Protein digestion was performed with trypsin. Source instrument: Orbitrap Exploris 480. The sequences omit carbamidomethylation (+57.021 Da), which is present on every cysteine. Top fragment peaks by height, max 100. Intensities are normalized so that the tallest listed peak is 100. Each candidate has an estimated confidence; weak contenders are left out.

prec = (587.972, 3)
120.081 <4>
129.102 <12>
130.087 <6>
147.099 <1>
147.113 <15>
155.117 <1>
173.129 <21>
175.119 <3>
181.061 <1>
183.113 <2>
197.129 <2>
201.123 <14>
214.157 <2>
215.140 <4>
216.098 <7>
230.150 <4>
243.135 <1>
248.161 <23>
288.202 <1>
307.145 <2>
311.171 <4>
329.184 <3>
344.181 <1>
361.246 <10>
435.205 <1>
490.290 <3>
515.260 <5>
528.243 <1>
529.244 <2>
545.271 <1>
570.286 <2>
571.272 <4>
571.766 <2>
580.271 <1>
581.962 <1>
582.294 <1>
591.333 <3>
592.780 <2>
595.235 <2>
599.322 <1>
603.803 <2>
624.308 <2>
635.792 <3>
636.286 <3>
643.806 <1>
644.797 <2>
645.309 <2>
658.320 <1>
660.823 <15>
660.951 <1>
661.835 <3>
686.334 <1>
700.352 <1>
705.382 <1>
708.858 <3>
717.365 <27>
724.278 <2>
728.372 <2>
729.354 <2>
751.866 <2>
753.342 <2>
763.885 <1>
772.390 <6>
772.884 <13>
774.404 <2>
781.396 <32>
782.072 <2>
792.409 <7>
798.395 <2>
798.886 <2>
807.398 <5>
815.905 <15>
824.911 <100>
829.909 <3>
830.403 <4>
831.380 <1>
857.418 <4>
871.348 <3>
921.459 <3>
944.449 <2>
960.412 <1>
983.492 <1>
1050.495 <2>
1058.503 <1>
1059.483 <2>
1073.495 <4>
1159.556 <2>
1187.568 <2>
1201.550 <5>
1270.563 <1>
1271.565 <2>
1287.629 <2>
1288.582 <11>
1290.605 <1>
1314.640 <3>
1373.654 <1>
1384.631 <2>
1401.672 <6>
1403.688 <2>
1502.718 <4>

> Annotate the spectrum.
y1 = 147.113, y2 = 248.161, y3 = 361.246, y4 = 490.290, y5 = 591.333, y6 = 705.382, y7 = 792.409, y8 = 921.459, y9 = 1050.495, y10(2+) = 603.803, y11(2+) = 660.823, y12(2+) = 717.365, y13(2+) = 781.396, y14(2+) = 824.911, b2 = 201.123, b3 = 329.184, b12 = 1401.672, y1-H2O = 129.102, y1-NH3 = 130.087, y2-H2O = 230.150, y7-H2O = 774.404, y12-NH3(2+) = 708.858, y13-H2O(2+) = 772.390, y13-NH3(2+) = 772.884, y14-H2O(2+) = 815.905, b2-H2O = 183.113, b3-H2O = 311.171, b12-NH3 = 1384.631, a2 = 173.129, prec-H2O(3+) = 581.962, prec-NH3(3+) = 582.294, int(LT-H2O) = 197.129, int(LT) = 215.140, int(SQ) = 216.098, int(EL) = 243.135, int(TEL) = 344.181

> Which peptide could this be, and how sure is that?
ISQLNREESNTELTK
Certainty: almost certain
Also possible: none

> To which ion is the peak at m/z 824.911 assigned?
Ion y14(2+) is the peak at m/z 824.911: the last 14 residues (SQLNREESNTELTK), charge 2+.